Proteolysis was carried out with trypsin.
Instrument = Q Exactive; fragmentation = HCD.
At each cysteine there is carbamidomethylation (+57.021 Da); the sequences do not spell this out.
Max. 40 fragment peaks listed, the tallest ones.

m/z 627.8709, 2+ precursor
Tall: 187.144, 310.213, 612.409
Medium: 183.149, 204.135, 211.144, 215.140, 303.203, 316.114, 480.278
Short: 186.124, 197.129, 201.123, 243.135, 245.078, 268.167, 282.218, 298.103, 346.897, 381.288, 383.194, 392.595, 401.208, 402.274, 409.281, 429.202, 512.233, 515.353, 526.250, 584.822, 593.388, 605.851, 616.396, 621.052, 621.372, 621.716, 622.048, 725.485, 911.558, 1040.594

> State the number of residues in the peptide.
It has 12 residues.

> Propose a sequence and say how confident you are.
TLEDAIPLVVGK
P(correct): 99%

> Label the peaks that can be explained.
y2 = 204.14 | y3 = 303.20 | y4 = 402.27 | y5 = 515.35 | y6 = 612.41 | y9 = 911.56 | y10 = 1040.59 | b2 = 215.14 | y2-H2O = 186.12 | b2-H2O = 197.13 | b5-H2O = 512.23 | a2 = 187.14 | int(IP-CO) = 183.15 | int(IP) = 211.14 | int(LE) = 243.14 | int(ED) = 245.08 | int(EDA-H2O) = 298.10 | int(PLV) = 310.21 | int(EDA) = 316.11 | int(PLVV) = 409.28 | int(LEDA) = 429.20